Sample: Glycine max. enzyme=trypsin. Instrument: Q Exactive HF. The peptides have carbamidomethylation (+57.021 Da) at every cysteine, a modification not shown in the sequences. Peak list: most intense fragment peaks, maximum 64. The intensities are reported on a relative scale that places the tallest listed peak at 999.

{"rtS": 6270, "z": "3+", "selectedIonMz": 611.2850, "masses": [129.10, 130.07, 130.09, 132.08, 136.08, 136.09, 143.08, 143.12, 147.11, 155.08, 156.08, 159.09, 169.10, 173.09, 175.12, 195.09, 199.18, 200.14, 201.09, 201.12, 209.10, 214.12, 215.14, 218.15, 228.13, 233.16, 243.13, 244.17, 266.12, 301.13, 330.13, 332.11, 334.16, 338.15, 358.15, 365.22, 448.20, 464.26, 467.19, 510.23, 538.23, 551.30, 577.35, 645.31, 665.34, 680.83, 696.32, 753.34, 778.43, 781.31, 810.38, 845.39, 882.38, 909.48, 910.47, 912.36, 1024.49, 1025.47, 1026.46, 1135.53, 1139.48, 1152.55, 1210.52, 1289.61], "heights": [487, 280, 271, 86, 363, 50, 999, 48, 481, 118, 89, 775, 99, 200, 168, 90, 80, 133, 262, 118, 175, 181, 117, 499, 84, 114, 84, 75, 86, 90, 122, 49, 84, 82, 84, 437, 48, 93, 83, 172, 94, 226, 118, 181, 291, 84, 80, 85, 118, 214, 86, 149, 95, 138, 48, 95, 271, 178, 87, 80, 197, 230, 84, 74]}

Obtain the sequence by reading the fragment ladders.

The precursor has m/z 611.2850 and charge 3+, which gives a neutral mass of 1830.833 Da.

Start at 19.018 (water plus a proton) and follow the y series from the C-terminus:
y1 147.11: +128.09 = K
y2 218.15: +71.04 = A
y3 365.22: +147.07 = F
y4 551.30: +186.08 = W
y5 665.34: +114.04 = N
y6 778.43: +113.09 = L/I
y7 909.48: +131.05 = M
y8 1024.49: +115.01 = D
y9 1152.55: +128.06 = Q
y10 1289.61: +137.06 = H
Going from the last y ion to the whole peptide (MH+): 542.23 = a stretch that the mass alone does not identify

b series read N-terminus first; origin at a proton (1.007):
b2 143.08: +142.07 = possibly A + A
b3 214.12: +71.04 = A

The complement of y 1289.61 lies 329.12 from b 214.12: a stretch that the mass alone does not identify

The steps fix [142.07]A[329.12]HQDMLNWFAK, where a mass stands for residues that they leave open. L = Leu or Ile.

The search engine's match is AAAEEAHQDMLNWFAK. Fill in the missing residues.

142.07: AA, 142.074 by calculation
329.12: EEA, 329.122 by calculation
The peptide's calculated mass is 1830.836 Da.

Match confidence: 99%
Identified fragments: 129.10 y1-H2O, 130.09 y1-NH3, 143.08 b2, 147.11 y1, 159.09 imm W, 173.09 int(AE-CO), 200.14 y2-H2O, 201.09 int(AE), 201.12 y2-NH3, 209.10 int(AH), 214.12 b3, 218.15 y2, 228.13 int(LN), 266.12 int(HQ), 301.13 int(NW), 330.13 int(AEE), 334.16 int(WF), 338.15 int(EAH), 365.22 y3, 448.20 int(NWF), 551.30 y4, 645.31 y10^2+, 665.34 y5, 680.83 y11^2+, 778.43 y6, 845.39 y14^2+, 909.48 y7, 1024.49 y8, 1135.53 y9-NH3, 1152.55 y9, 1289.61 y10